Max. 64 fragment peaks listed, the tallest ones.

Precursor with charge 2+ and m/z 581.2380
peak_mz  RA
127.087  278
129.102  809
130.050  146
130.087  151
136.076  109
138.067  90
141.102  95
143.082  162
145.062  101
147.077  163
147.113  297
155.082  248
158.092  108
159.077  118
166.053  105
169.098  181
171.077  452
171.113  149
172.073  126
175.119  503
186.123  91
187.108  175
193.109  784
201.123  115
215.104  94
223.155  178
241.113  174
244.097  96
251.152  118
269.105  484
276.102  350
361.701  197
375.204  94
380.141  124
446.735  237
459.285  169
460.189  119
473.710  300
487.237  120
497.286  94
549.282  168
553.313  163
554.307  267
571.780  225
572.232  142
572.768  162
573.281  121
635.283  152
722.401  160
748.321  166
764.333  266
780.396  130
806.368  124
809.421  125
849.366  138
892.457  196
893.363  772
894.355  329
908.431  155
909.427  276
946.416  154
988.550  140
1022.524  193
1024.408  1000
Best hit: HMEEMEAER
Confidence in the match: confident, 99%
PTMs: none; Molecular formula: C45H72N14O18S2; Mass error: +2.1 ppm; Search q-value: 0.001; Precursor neutral mass: 1160.461 Da; Order not shown by the fragments: M5-E6, A7-E8
Peak labels: 1024.41 [y8]; 893.36 [y7]; 175.12 [y1]; 269.11 [b2]; 764.33 [y6]; 241.11 [a2]; 635.28 [y5]; 572.23 [p-H2O²⁺]; 380.14 [b3-H2O]; 158.09 [y1-NH3]; 375.20 [y3]

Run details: The sample material stems from Sporothrix sp. Digestion was done with trypsin. Fragmentation by HCD; spectra measured on Orbitrap Exploris 480.